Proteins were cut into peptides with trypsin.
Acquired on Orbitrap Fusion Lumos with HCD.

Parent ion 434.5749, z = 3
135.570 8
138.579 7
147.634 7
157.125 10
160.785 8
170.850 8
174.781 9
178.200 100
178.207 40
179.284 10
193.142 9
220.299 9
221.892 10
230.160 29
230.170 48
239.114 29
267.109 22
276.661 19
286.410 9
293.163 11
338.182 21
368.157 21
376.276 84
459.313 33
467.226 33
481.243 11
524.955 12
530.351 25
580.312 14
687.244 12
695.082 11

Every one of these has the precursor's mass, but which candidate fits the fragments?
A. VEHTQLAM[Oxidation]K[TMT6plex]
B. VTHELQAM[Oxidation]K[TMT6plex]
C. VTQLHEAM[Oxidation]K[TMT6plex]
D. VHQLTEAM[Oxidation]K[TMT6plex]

Result: B, VTHELQAM[Oxidation]K[TMT6plex].

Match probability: 0.98
Fragment annotation: 376.276 = y1, 338.182 = b3, 467.226 = b4, 580.312 = b5, 459.313 = y2-CH4SO, 530.351 = y3-CH4SO, 368.157 = int THE, 481.243 = int THEL, 230.170 = tag ion